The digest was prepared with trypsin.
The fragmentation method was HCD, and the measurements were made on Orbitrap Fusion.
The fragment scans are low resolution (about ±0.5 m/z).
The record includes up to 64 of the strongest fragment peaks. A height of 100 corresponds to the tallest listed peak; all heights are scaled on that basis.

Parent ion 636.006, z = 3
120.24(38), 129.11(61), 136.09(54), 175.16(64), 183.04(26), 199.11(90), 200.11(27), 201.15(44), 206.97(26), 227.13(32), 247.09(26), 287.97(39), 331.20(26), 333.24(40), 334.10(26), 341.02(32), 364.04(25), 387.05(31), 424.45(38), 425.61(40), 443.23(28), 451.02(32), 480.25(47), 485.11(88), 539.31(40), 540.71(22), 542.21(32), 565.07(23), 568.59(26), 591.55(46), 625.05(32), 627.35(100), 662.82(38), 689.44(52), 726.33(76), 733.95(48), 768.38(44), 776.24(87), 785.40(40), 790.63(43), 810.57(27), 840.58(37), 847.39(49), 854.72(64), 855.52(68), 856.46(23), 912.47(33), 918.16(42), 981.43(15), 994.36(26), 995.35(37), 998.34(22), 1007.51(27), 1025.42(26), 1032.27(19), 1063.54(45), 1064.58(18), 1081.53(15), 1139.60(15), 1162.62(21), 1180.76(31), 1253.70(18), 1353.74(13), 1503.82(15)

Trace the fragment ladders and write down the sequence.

Precursor: m/z 636.006; charge: 3+; neutral mass: 1904.996 Da.

y-ion series, C-terminus onward, starting at 19.018 (water plus a proton):
y1 175.16: +156.14 = R
y3 333.24: +158.08 = tentatively A + S, or G + T, order unknown
y4 480.25: +147.01 = F
y5 627.35: +147.10 = F
y6 726.33: +98.98 = V
y(n) 912.47: +186.14 = tentatively W, or A + D, or E + G, or S + V, order unknown
y(n) 1253.70: +341.23 = an unread stretch
Step from the last y ion to MH+: 652.30 = an unread stretch

The b ladder begins at 1.007 (a proton) and is read from the N-terminus:
b2 227.13: +226.12 = tentatively E + P, or L/I + L/I, order unknown
b(n) 768.38: +541.25 = an unread stretch
b(n) 1081.53: +313.15 = an unread stretch
b(n) 1180.76: +99.23 = V

Joining the ladders at b 227.13 and y 1253.70: 426.18 = an unread stretch
Joining the ladders at b 768.38 and y 1253.70: 115.07 = D
Joining the ladders at b 768.38 and y 912.47: 226.16 = tentatively E + P, or L/I + L/I, order unknown
Joining the ladders at b 1081.53 and y 912.47: 86.99 = S

Combined: [226.12 Da][426.18 Da]D[226.16 Da]SVVFF[158.08 Da]R. These steps give only the mass of each gap.

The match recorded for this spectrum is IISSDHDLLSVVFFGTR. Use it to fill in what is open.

226.12 Da is II, whose residues add up to 226.168.
426.18 Da is SSDH, whose residues add up to 426.150.
226.16 Da is LL, whose residues add up to 226.168.
158.08 Da is GT, whose residues add up to 158.069.
Whole peptide: calculated 1905.000 Da, measured 1904.996.

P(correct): 99%
Assignments: 120.24 [Imm-F]; 175.16 [y1]; 199.11 [a2]; 227.13 [b2]; 333.24 [y3]; 364.04 [y6^2]; 480.25 [y4]; 627.35 [y5]; 726.33 [y6]; 768.38 [b7]; 840.58 [y15^2]; 912.47 [y8]; 1081.53 [b10]; 1162.62 [b11-18]; 1180.76 [b11]; 1253.70 [y11]